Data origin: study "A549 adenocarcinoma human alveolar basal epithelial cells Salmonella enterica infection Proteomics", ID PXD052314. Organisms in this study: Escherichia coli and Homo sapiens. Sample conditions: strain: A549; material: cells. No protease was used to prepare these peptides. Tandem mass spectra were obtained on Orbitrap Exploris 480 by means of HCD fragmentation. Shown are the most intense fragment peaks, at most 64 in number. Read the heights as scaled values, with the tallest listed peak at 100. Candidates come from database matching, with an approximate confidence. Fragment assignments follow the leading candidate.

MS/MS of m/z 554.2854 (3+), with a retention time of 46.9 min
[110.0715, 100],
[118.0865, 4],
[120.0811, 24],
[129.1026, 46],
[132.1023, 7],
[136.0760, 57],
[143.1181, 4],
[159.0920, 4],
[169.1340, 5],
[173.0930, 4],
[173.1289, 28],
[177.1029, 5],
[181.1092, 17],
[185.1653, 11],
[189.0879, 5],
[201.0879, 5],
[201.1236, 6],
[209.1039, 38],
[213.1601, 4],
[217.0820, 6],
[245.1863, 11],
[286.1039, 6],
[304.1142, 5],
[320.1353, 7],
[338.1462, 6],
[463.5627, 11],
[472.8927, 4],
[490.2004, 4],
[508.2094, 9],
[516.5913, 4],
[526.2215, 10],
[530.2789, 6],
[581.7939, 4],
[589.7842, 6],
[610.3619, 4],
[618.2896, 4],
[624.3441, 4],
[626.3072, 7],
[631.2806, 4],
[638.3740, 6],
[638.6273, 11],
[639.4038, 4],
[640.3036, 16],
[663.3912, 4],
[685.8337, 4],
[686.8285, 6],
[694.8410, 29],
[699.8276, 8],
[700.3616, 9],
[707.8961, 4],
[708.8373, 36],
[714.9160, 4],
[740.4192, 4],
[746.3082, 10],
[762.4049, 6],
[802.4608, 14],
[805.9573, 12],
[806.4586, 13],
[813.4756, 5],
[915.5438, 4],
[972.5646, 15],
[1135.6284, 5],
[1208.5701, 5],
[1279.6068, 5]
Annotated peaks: [(132.1023, "y1"), (245.1863, "y2"), (802.4608, "y6"), (915.5438, "y7"), (972.5646, "y8"), (1135.6284, "y9"), (762.4049, "y13++"), (209.1039, "b2"), (338.1462, "b3"), (526.2215, "b5"), (746.3082, "b7"), (589.7842, "b10++"), (1279.6068, "b11"), (640.3036, "b11++"), (708.8373, "b12++"), (320.1353, "b3-H2O"), (699.8276, "b12-H2O++"), (181.1092, "a2"), (173.0930, "int. AE-CO"), (189.0879, "int. ST"), (201.0879, "int. AE"), (217.0820, "int. ES"), (110.0715, "H immonium"), (136.0760, "Y immonium")]
Peptide call: HAESTYGLYRTHLL, probability 99%
Modifications: none
Theoretical neutral mass: 1659.8369 Da
Precursor error: -1.5 ppm
Bonds covered: 11 of 13
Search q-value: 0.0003
Measured neutral mass: 1659.834 Da
Order not fixed by the main ion series: S4-T5, Y9-R10